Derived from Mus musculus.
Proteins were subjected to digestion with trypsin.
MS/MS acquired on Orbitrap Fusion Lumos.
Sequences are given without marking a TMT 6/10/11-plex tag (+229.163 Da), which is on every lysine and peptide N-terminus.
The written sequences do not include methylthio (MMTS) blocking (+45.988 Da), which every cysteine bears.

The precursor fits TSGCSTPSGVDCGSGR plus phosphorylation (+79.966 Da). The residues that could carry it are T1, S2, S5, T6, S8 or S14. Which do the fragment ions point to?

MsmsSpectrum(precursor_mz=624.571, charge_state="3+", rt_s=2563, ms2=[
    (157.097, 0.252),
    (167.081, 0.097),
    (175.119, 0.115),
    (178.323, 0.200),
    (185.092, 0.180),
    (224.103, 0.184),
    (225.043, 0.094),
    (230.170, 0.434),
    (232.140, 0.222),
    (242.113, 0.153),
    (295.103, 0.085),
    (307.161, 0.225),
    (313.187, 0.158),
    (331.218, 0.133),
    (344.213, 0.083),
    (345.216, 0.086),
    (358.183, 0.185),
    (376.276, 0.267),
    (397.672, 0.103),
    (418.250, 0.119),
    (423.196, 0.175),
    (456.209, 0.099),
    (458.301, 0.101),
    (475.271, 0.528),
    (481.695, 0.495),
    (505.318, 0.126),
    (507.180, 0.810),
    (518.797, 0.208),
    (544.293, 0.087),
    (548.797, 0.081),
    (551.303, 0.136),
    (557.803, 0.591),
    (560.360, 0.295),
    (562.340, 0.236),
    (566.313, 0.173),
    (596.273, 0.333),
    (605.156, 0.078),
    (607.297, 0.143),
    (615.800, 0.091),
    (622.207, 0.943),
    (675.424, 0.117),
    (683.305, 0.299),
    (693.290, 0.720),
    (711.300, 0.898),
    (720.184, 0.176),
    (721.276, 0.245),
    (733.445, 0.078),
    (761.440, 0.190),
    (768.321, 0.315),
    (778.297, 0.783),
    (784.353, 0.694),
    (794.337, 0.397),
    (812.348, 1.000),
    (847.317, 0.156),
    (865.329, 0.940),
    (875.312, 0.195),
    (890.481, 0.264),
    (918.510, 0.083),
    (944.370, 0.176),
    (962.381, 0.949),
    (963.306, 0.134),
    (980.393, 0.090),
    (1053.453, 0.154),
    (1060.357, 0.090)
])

S14 bears the modification, and the peptide is TSGCSTPSGVDCGS(ph)GR. What is seen for y5 at 605.156, y6 at 720.184 and b9 at 1053.453 fits S14 and does not fit S8. A fit to y6 at 720.184, b6 at 812.348 and b9 at 1053.453 is obtained with S14 and not with T6. Placement on S14 fits b5 at 711.300, y6 at 720.184 and b6 at 812.348; placement on S5 does not.

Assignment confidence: 99%
Peak assignments: {"y1": 175.119, "y2": 232.140, "y5": 605.156, "y6": 720.184, "y9": 963.306, "y10": 1060.357, "b1": 331.218, "b2": 418.250, "b3": 475.271, "b5": 711.300, "b6": 812.348, "b9": 1053.453, "y4-98": 358.183, "y5-98": 507.180, "y6-98": 622.207, "y7-98": 721.276, "y8-98": 778.297, "y9-98": 865.329, "y10-98": 962.381, "y10-98^2": 481.695, "b5-18": 693.290, "b6-18": 794.337, "a5": 683.305, "a6": 784.353, "int GV": 157.097, "int PS-18": 167.081, "int PS": 185.092, "int PSG-18": 224.103, "int PSG": 242.113, "int PSGVD": 456.209, "intact tag": 230.170}